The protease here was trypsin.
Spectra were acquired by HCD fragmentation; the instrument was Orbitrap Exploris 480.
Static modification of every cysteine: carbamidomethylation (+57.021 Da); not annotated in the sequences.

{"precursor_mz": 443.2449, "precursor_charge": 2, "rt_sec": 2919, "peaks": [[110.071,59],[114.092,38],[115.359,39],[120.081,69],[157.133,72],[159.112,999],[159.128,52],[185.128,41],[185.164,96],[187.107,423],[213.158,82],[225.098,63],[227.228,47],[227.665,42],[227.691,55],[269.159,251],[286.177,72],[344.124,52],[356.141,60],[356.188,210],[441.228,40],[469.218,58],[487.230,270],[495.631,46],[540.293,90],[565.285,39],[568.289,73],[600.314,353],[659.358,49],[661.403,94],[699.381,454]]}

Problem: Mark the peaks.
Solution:
m/z 110.071: Imm-H
m/z 114.092: y1-H2O
m/z 159.112: a2
m/z 185.164: internal-VL-CO
m/z 187.107: b2
m/z 213.158: internal-VL
m/z 225.098: internal-SH
m/z 269.159: y2
m/z 286.177: b3
m/z 356.188: y3
m/z 469.218: y4-H2O
m/z 487.230: y4
m/z 600.314: y5
m/z 699.381: y6

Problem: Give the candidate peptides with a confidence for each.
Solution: SVVLMSHL (confidence 0.99)

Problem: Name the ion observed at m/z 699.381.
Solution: The peak at m/z 699.381 belongs to y6, i.e. the last 6 residues (VLMSHL), charge 1+.